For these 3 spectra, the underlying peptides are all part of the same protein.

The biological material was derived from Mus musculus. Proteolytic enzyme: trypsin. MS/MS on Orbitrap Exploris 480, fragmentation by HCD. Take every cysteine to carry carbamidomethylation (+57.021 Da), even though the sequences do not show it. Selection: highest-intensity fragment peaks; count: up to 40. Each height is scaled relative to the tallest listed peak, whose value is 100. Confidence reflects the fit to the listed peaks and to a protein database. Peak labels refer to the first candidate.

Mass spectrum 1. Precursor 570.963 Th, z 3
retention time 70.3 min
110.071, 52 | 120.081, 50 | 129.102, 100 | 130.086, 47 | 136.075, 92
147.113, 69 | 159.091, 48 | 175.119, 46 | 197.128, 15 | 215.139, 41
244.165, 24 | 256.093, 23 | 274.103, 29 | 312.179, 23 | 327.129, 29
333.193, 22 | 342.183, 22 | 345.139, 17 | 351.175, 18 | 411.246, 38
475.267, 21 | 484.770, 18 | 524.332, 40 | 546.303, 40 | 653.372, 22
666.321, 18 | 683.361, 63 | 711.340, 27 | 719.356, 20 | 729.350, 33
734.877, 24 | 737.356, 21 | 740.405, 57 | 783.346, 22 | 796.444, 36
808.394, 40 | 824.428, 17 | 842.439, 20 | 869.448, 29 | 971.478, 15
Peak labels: immonium H = 110.071 | y(1) = 175.119 | a(2) = 215.139 | y(2) = 312.179 | y(3) = 411.246 | y(4) = 524.332 | y(5) = 653.372 | b(6)-18 = 711.340 | b(6) = 729.350 | y(12)^2 = 734.877 | y(6) = 740.405 | b(7)-18 = 824.428 | b(7) = 842.439 | y(7) = 869.448 | b(8) = 971.478
Candidate: EIQRDSLESELVHR, probability 0.99

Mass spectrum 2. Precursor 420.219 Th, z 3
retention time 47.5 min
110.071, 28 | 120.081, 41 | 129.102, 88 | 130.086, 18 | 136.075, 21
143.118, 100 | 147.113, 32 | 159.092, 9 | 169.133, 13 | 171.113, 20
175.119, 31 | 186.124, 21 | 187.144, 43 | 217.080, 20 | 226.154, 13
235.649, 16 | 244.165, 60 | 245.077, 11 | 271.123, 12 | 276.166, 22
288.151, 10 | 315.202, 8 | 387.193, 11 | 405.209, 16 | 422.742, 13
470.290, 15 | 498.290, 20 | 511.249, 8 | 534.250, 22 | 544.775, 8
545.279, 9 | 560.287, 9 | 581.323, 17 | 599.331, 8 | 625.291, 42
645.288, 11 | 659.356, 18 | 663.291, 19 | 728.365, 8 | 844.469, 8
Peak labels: y(1)-18 = 129.102 | y(1)-17 = 130.086 | a(2) = 143.118 | y(1) = 147.113 | b(2) = 171.113 | y(2)-18 = 226.154 | y(2) = 244.165 | y(3) = 315.202 | y(8)^2 = 422.742 | y(10)^2 = 544.775 | y(10)^2 isotope = 545.279 | y(5) = 560.287 | y(6) = 659.356 | y(8) = 844.469
Candidate: AVDEGKVNMAPK, probability 0.99

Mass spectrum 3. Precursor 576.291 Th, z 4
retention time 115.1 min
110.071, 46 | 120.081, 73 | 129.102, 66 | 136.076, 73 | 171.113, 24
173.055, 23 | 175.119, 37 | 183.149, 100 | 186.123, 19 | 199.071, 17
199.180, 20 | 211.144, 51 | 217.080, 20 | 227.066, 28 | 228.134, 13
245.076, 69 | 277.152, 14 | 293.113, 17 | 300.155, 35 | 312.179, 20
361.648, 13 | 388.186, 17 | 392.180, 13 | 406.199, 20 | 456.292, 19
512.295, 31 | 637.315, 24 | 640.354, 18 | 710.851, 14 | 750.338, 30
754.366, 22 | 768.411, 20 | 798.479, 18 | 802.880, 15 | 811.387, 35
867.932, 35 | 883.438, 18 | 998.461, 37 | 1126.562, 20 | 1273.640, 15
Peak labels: immonium H = 110.071 | immonium F = 120.081 | y(1) = 175.119 | internal LP-28 = 183.149 | internal LP = 211.144 | a(2) = 217.080 | b(2)-18 = 227.066 | internal IN = 228.134 | b(2) = 245.076 | y(2) = 312.179 | y(4) = 512.295 | y(10)^2 = 637.315 | y(5) = 640.354 | y(11)^2 = 710.851 | y(12)^2 = 754.366 | y(6) = 768.411 | y(13)-17^2 = 802.880 | y(13)^2 = 811.387 | y(14)^2 = 867.932 | y(7) = 883.438 | y(8) = 998.461 | y(9) = 1126.562 | y(10) = 1273.640
Candidate: EDLPIINSFFKDDQQSLHR, probability 0.99

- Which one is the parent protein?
  Transport and Golgi organization protein 1 homolog (Mia3, Q8BI84).